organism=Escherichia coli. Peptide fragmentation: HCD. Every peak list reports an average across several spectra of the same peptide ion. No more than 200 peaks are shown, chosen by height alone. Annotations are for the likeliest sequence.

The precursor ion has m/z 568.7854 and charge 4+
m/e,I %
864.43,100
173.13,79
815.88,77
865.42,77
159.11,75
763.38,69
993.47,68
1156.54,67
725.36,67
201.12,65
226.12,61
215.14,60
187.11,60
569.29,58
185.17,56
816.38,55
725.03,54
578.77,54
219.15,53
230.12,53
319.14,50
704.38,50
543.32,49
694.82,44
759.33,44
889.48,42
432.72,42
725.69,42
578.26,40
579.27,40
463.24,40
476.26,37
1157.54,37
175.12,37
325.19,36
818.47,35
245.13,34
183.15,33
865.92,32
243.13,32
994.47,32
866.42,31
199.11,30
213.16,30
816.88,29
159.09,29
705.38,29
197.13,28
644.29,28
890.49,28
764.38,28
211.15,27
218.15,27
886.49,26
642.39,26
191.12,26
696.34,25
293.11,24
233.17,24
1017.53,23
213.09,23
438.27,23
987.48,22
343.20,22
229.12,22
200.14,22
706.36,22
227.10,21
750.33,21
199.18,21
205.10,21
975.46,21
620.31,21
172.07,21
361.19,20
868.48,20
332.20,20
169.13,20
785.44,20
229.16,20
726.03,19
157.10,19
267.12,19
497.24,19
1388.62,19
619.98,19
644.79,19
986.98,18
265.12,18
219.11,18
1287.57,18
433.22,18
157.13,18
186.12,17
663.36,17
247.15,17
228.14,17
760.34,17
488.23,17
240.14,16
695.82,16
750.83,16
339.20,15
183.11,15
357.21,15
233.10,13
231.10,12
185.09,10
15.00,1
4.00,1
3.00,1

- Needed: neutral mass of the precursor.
  Neutral mass: 2271.112 Da; formula: (m/z − 1.00728) × 4.

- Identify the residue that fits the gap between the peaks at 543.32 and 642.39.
  gap=99.07; residue=valine (V); residue mass=99.07

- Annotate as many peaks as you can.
  218.15 (y2 +AK), 332.20 (y3 +N), 463.24 (y4 +M), 578.26 (y5 +D), 706.36 (y6 +K), 763.38 (y7 +G), 864.43 (y8 +T), 432.72 (y8++), 993.47 (y9 +E), 497.24 (y9++), 1156.54 (y10 +Y), 578.77 (y10++), 1287.57 (y11 +M), 644.29 (y11++), 1388.62 (y12 +T), 694.82 (y12++), 759.33 (y13++ +E), 815.88 (y14++ +I), 619.98 (y16+++ +KV), 986.98 (y17++ +D), 725.03 (y19+++ +SL), 187.11 (b2 +VS), 543.32 (b5 +LDK), 642.39 (b6 +V), 200.14 (y2-H2O), 201.12 (y2-NH3), 975.46 (y9-H2O), 488.23 (y9-H2O++), 750.33 (y13-H2O++), 696.34 (b12-NH3++), 159.11 (a2), 185.17 (int VI-CO), 186.12 (int GK), 205.10 (int TM-CO), 213.09 (int ET-H2O), 213.16 (int VI), 215.14 (int IE-CO), 229.12 (int LD), 231.10 (int ET), 233.10 (int TM), 243.13 (int IE), 265.12 (int YE-CO), 293.11 (int YE), 343.20 (int DKV), 357.21 (int LDK), 433.22 (y8++ iso1), 579.27 (y10++ iso1), 620.31 (y16+++ iso1), 644.79 (y11++ iso1), 725.36 (y19+++ iso1), 725.69 (y19+++ iso2), 726.03 (y19+++ iso3), 750.83 (y13-H2O++ iso1), 764.38 (y7 iso1), 816.38 (y14++ iso1), 816.88 (y14++ iso2), 865.42 (y8 iso1), 866.42 (y8 iso2), 987.48 (y17++ iso1), 994.47 (y9 iso1), 1157.54 (y10 iso1)

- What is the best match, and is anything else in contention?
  {"VSLDKVIETMYETGKDMNAK": "confident, 99%"}

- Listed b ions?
  b2, b5 and b6.